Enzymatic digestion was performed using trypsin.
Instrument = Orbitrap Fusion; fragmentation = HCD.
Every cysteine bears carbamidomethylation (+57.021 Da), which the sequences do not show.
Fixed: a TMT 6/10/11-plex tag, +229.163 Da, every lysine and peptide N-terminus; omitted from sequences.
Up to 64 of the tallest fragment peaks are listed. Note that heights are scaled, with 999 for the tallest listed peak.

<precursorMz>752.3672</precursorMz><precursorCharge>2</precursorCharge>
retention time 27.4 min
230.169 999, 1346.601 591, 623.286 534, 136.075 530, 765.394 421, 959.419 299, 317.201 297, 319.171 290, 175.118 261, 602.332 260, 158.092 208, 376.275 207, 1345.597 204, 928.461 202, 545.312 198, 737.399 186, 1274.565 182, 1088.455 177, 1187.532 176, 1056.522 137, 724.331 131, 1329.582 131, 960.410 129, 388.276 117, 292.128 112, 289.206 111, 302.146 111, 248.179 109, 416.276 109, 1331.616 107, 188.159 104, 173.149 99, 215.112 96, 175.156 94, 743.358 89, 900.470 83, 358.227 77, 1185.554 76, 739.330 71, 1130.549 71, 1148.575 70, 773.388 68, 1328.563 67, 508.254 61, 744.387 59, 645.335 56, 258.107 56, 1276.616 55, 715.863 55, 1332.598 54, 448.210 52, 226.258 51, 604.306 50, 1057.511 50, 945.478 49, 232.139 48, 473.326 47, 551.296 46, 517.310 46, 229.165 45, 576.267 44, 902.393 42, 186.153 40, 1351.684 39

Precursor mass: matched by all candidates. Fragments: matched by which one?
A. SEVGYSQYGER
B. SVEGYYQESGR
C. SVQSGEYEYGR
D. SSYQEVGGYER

Answer: B

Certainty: very strong
Explained peaks:
| m/z | ion |
|---|---|
| 136.075 | Imm-Y |
| 158.092 | y1-NH3+ |
| 175.118 | y1+ |
| 215.112 | y2-NH3+ |
| 230.169 | intact tag |
| 232.139 | y2+ |
| 258.107 | int. QE |
| 289.206 | a1+ |
| 292.128 | int. YQ |
| 302.146 | y3-NH3+ |
| 317.201 | b1+ |
| 319.171 | y3+ |
| 388.276 | a2+ |
| 416.276 | b2+ |
| 448.210 | y4+ |
| 517.310 | a3+ |
| 545.312 | b3+ |
| 576.267 | y5+ |
| 602.332 | b4+ |
| 737.399 | a5+ |
| 739.330 | y6+ |
| 743.358 | prec-H2O++ |
| 765.394 | b5+ |
| 902.393 | y7+ |
| 928.461 | b6+ |
| 959.419 | y8+ |
| 1056.522 | b7+ |
| 1088.455 | y9+ |
| 1185.554 | b8+ |
| 1187.532 | y10+ |